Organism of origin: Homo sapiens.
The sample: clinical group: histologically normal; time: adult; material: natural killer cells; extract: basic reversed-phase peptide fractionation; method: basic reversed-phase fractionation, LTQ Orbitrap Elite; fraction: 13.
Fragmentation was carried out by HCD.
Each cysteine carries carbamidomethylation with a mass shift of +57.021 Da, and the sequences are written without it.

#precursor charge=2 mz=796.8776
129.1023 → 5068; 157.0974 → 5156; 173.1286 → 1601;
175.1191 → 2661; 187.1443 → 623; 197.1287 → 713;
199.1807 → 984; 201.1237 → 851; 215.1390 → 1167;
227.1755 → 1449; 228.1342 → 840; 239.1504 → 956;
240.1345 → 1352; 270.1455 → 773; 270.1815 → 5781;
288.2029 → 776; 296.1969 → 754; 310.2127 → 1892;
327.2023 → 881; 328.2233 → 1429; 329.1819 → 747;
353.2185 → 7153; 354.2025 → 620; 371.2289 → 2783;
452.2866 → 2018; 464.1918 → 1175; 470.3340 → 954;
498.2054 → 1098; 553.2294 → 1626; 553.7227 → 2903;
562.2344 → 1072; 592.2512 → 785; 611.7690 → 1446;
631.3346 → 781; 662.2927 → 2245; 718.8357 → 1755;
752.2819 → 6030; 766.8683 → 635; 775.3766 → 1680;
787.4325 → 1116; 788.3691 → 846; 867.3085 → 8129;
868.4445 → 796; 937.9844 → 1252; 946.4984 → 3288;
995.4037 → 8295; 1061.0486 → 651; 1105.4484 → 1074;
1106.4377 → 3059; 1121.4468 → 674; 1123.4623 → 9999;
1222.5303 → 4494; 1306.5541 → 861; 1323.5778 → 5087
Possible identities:
  [+43.0058]-LLTVQKDCQCER | 99%
Modified residues: carbamylation on the N-terminus; Molecular formula: C63H109N21O23S2; Theoretical neutral mass: 1591.7447 Da; Precursor error: -2.5 ppm; Explained intensity: 81%; Backbone bonds with an ion: 10 of 11; Protein: Granzyme H (GZMH, P20718); Residues: 163-174; Neutral mass: 1591.741 Da
Ion assignments:
175.1191 → y1 +R
464.1918 → y3 +CE
592.2512 → y4 +Q
752.2819 → y5 +C
867.3085 → y6 +D
995.4037 → y7 +K
498.2054 → y7++
1123.4623 → y8 +Q
562.2344 → y8++
1222.5303 → y9 +V
611.7690 → y9++
1323.5778 → y10 +T
662.2927 → y10++
718.8357 → y11++ +L
157.0974 → b1 +[+43.0058]-L
270.1815 → b2 +L
371.2289 → b3 +T
1105.4484 → y8-H2O
1106.4377 → y8-NH3
553.2294 → y8-H2O++
553.7227 → y8-NH3++
1306.5541 → y10-NH3
353.2185 → b3-H2O
452.2866 → b4-H2O
129.1023 → a1
788.3691 → precursor-NH3++
173.1286 → internal TV-CO
187.1443 → internal LT-CO
197.1287 → internal LT-H2O
201.1237 → internal TV
215.1390 → internal LT
228.1342 → internal VQ
329.1819 → internal TVQ